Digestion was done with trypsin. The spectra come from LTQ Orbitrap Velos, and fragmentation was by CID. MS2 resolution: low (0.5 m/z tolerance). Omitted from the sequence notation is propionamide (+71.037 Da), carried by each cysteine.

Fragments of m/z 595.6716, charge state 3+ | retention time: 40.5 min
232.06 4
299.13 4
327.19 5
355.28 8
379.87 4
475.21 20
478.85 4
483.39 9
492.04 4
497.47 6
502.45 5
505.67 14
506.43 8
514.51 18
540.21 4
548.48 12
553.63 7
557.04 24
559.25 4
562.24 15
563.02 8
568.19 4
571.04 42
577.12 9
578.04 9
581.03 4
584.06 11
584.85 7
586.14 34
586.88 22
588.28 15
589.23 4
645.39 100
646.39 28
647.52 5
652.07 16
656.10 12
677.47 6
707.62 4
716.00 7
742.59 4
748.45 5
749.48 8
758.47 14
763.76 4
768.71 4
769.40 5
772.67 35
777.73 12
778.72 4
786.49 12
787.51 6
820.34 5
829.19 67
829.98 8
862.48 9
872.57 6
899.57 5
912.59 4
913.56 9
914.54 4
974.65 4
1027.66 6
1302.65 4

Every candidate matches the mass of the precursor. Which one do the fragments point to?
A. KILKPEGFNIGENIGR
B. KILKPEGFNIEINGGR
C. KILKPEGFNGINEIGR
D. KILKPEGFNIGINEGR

Candidate D, KILKPEGFNIGINEGR. Matches (b and y ions) = 18 for A, 18 for B, 17 for C and 20 for D.

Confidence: 99%
Peak annotations:
mz,ion
645.39,y6
829.19,y15^2
571.04,b10^2
772.67,y14^2
646.39,y6 13C
475.21,y4
514.51,b9^2
652.07,y12^2
588.28,y5
758.47,y7
656.10,b12^2
777.73,b14^2
913.56,b8
483.39,b4
355.28,b3
749.48,b7-17
716.00,y13^2
1027.66,b9
872.57,y8
748.45,b7-18
589.23,y5 13C
379.87,y7^2
232.06,y2
914.54,b8 13C
1302.65,y12